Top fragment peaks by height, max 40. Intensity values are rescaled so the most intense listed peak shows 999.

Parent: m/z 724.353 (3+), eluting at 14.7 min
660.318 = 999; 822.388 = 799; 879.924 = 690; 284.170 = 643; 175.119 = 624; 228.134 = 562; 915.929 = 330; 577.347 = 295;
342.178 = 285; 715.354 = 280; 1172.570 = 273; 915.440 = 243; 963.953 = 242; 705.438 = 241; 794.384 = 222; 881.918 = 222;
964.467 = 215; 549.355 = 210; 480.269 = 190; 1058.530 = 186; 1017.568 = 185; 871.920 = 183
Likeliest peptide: INNAGNSTNINHVNNNPHAR [0.90]
Modified residues: none | Calculated monoisotopic mass: 2170.0376 Da | Bond coverage: 9 of 19 | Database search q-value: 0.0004 | Source protein: C2H2-type domain-containing protein (100117948, A0A7M7IPE9) | Location: 517-536 | Observed mass: 2170.037 Da | Residues whose order the peaks leave open: I1-N2, G5-N6, S7-I10, H12-V13, P17-A19
Peak assignments: y1 = 175.119 | y4 = 480.269 | y7 = 822.388 | y9 = 1058.530 | y10 = 1172.570 | y14(2+) = 794.384 | y16(2+) = 879.924 | y17(2+) = 915.440 | b2 = 228.134 | b3 = 342.178 | y18-17(2+) = 963.953

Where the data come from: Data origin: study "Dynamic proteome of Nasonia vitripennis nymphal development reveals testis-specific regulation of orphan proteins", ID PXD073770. Species: Nasonia vitripennis. Peptides were generated by digestion with trypsin. These spectra were measured on Q Exactive HF.